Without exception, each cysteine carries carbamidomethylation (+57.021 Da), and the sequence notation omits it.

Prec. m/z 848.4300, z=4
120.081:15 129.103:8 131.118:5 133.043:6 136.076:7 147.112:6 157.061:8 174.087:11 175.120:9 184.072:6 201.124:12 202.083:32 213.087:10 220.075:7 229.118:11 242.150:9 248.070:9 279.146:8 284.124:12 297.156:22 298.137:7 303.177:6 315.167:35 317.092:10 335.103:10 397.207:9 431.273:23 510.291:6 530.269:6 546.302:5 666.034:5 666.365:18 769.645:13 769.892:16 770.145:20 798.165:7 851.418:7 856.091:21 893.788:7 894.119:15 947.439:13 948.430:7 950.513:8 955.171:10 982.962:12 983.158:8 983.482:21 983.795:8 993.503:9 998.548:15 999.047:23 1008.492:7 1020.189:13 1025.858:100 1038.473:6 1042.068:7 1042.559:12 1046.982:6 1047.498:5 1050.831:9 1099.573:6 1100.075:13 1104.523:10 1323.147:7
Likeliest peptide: NSLPDALLPNLLDRTPNEEIDRQNDDQRK with an M+1 precursor
Certainty: moderate
Not ruled out: NSLPDALLPN[Deamidated]LLDRTPNEEIDRQNDDQRK (very low); NSLPDALLPNLLDRTPN[Deamidated]EEIDRQNDDQRK (very low)
Protein: Dedicator of cytokinesis protein 7 (DOCK7, Q96N67)
Residues: 200-228
Neutral mass: 3389.691 Da (M+1 peak)
Fragment annotation for the first candidate: 129.103: y1-H2O, 147.112: y1, 174.087: a2, 184.072: b2-H2O, 201.124: internal-SL, 202.083: b2, 213.087: internal-PD, 229.118: internal-LD, 284.124: internal-PDA, 297.156: b3-H2O, 298.137: b3-NH3, 315.167: b3, 397.207: internal-LPDA, 431.273: y3, 510.291: internal-PDALL, 530.269: y8++, 546.302: y4, 769.645: y26++++, 769.892: y26++++ isotope, 770.145: y26++++ 2nd isotope, 856.091: y21+++, 893.788: y22+++, 894.119: y22+++ isotope, 955.171: y24+++, 993.503: y25+++, 1025.858: y26+++, 1099.573: b20-H2O++, 1100.075: b20-NH3++

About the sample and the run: Species: Homo sapiens. Frag. method: HCD.